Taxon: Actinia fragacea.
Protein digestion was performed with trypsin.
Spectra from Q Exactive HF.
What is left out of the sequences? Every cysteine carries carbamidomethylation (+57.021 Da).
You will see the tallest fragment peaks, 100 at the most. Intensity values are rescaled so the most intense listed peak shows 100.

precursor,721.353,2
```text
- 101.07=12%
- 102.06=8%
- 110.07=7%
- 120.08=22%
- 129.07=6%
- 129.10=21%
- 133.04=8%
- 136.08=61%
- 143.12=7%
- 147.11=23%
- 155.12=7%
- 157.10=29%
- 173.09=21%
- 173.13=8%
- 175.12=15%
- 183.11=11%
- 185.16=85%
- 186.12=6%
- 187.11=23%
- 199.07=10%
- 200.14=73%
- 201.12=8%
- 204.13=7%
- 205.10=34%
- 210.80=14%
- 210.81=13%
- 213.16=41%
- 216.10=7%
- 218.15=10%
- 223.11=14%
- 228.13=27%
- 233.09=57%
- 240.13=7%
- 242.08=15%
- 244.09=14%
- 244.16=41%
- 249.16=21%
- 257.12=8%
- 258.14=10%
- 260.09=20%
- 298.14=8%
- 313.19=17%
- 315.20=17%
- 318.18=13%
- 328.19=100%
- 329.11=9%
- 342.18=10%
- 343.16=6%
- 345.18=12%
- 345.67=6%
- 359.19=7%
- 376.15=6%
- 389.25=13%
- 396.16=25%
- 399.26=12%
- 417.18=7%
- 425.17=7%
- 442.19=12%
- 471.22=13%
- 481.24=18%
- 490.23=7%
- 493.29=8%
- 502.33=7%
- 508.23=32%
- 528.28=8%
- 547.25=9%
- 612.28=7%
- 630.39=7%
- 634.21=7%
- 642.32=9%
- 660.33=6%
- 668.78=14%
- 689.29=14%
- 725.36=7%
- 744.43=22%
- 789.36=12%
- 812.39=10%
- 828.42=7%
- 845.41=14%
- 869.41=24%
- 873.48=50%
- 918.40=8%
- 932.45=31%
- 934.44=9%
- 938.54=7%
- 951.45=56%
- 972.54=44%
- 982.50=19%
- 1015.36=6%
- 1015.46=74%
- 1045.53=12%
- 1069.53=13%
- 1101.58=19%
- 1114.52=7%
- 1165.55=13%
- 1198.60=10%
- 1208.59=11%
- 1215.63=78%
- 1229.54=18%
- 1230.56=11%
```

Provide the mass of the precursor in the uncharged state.
It comes to 1440.691 Da, via (m/z − 1.00728) × 2.

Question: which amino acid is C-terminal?
Lysine (K).

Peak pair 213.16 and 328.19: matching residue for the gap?
The spacing of 115.03 matches aspartate (D), whose residue mass is 115.03.

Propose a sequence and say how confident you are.
LVDVPEM(ox)NYFAK (secure)

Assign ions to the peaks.
E immonium: 102.06
F immonium: 120.08
y1-H2O: 129.10
Y immonium: 136.08
y1: 147.11
a2: 185.16
y2-H2O: 200.14
y2-NH3: 201.12
b2: 213.16
y2: 218.15
b3: 328.19
y8++: 508.23
y4: 528.28
y5: 642.32
y6-CH4SO: 725.36
y6: 789.36
y7: 918.40
y8-CH4SO: 951.45
y8: 1015.46
y9: 1114.52
y10-CH4SO: 1165.55
y10: 1229.54